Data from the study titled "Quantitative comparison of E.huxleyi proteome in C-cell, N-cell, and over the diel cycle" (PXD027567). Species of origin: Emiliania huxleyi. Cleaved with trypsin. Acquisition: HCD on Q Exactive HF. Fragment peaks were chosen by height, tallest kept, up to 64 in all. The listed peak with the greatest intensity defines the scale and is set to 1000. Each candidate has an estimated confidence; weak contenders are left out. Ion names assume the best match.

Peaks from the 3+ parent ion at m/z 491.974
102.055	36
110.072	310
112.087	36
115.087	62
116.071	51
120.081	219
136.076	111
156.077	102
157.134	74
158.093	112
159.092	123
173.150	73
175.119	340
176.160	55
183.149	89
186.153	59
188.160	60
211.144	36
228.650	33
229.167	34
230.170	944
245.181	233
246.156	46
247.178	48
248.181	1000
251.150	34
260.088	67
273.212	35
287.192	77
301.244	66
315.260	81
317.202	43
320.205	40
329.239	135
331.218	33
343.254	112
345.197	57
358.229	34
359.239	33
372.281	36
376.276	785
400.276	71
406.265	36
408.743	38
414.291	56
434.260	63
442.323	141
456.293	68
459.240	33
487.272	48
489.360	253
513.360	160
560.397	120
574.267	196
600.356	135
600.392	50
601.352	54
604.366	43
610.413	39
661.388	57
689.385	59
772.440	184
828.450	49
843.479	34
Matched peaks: 376.276 = y(1), 489.360 = y(2), 245.181 = y(2)^2, 560.397 = y(3), 329.239 = b(1), 442.323 = b(2), 513.360 = b(3), 600.392 = b(4), 772.440 = b(6), 843.479 = b(7), 301.244 = a(1), 260.088 = int(SGD), 230.170 = whole tag
Assignment: [TMT6plex]-VIASGDAAAIK[TMT6plex] (99%)
Mods: a TMT 6/10/11-plex tag on the N-terminus and a TMT 6/10/11-plex tag on K11 | Calculated mass: 1472.8968 Da | Bond coverage: 9 of 10 | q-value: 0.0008 | Protein match: Uncharacterized protein (EMIHUDRAFT_471402, R1FW54) | Protein's organism: Emiliania huxleyi | Residues the ladder does not order: G5-D6